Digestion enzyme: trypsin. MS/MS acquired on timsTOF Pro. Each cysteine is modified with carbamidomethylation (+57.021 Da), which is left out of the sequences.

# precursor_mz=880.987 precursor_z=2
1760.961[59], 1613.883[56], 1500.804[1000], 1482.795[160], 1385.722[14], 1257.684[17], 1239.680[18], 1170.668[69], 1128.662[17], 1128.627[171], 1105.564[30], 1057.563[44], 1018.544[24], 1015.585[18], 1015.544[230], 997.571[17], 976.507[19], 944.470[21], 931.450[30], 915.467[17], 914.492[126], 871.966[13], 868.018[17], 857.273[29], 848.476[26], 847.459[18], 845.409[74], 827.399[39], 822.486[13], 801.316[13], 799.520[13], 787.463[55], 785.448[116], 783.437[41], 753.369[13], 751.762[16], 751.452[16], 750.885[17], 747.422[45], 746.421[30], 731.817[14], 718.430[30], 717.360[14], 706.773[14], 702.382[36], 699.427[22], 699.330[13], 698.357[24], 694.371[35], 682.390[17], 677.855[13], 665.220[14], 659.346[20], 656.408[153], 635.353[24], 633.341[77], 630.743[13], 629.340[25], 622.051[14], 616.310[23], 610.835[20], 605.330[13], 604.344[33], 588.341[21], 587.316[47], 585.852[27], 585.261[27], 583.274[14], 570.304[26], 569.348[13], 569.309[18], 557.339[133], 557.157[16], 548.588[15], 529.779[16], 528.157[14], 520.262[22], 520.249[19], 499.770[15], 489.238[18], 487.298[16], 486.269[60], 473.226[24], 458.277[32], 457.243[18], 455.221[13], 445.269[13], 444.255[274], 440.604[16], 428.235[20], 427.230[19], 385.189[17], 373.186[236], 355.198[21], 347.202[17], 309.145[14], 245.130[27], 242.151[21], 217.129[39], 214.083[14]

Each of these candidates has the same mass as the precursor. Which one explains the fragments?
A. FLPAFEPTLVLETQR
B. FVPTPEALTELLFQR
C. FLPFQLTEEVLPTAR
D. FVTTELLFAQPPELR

Candidate C.

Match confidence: 98%
Fragment assignments: 347.202 = y3 +TAR; 444.255 = y4 +P; 557.339 = y5 +L; 656.408 = y6 +V; 785.448 = y7 +E; 914.492 = y8 +E; 1015.544 = y9 +T; 1128.627 = y10 +L; 702.382 = y12(2+) +FQ; 1500.804 = y13 +P; 1613.883 = y14 +L; 633.341 = b5; 746.421 = b6 +L; 847.459 = b7 +T; 976.507 = b8 +E; 1105.564 = b9 +E; 427.230 = y4-NH3; 1385.722 = y12-H2O; 1482.795 = y13-H2O; 616.310 = b5-NH3; 718.430 = a6; 871.966 = prec-H2O(2+); 1760.961 = prec; 242.151 = internal QL; 245.130 = internal PF; 373.186 = internal PFQ; 473.226 = internal LTEE; 486.269 = internal LPFQ; 587.316 = internal PFQLT